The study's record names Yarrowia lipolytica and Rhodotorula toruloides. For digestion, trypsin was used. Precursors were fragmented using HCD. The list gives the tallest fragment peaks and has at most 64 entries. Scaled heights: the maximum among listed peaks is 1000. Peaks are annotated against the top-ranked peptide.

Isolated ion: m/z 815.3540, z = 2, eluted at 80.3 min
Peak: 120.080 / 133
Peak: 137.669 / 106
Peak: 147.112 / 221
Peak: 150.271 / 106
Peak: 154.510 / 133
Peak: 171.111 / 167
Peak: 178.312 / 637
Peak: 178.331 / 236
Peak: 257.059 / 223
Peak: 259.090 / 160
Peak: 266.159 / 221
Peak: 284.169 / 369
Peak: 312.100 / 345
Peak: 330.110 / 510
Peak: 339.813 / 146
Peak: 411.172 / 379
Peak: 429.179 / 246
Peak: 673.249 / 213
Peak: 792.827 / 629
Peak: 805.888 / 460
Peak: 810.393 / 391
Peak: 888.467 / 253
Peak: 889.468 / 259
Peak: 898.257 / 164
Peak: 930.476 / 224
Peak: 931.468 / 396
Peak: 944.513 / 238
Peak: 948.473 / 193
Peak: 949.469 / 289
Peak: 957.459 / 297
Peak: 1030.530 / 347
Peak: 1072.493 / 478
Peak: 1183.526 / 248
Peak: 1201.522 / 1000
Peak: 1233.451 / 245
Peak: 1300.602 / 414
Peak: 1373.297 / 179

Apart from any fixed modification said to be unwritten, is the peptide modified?
Yes - N-ethylmaleimide on C1 and N-ethylmaleimide on C7.

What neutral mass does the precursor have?
1628.693 Da = 2 × (m/z − 1.00728).

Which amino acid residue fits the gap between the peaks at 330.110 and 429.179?
Gap: 99.069 | Match: valine (V) | Residue mass: 99.068

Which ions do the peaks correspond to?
{"147.112": "y1", "284.169": "y2", "810.393": "y6", "957.459": "y7", "1072.493": "y8", "1201.522": "y9", "1300.602": "y10", "330.110": "b2", "429.179": "b3", "673.249": "b5", "1233.451": "b9", "266.159": "y2-H2O", "1183.526": "y9-H2O", "312.100": "b2-H2O", "411.172": "b3-H2O", "120.080": "Imm-F"}

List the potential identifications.
C(+125.05)TVEDFC(+125.05)NAIHK 99%

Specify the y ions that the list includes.
y1, y2, y6, y7, y8, y9 and y10.